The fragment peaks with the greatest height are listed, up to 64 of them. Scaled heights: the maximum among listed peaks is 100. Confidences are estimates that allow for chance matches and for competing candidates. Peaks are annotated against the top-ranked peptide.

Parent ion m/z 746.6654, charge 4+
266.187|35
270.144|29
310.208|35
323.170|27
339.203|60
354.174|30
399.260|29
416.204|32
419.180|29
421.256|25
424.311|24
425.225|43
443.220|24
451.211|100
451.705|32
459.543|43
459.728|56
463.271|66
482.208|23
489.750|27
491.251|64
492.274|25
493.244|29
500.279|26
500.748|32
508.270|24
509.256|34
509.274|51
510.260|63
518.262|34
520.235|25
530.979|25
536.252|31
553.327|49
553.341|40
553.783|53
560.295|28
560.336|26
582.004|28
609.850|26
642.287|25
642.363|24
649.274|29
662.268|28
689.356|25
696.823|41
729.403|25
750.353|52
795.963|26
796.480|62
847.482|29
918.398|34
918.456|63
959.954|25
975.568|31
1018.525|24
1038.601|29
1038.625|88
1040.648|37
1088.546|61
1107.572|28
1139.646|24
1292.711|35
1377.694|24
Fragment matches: y6 729.403, y9 1038.601, y10 1139.646, y15 2+ 795.963, y15 3+ 530.979, b4 536.252, b6 750.353, b9 2+ 518.262, b10 2+ 553.783, b3-H2O 419.180, b7-H2O 2+ 416.204, b8-H2O 2+ 459.728, b9-H2O 2+ 509.256, b10-H2O 1088.546, int. TPA 270.144, int. PIV 310.208, int. PAGL 339.203, int. PAGLIT 553.327
Best candidate: QNH[Carbamidomethyl]VVDVSVAVSTPAGLITPIVFNAHIK (20%) / [Carbamidomethyl]-QNHVVDVSVAVSTPAGLITPIVFNAHIK (10%)
The doubt is over which residue is modified.

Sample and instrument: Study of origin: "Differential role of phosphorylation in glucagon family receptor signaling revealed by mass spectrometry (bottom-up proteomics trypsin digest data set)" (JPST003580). Taxon: Homo sapiens. Conditions of this sample: strain: FreeStyle 293-F; material: cells; treatment: GIP (1-42); dose: 1 µM; time: 10 min. enzyme=trypsin.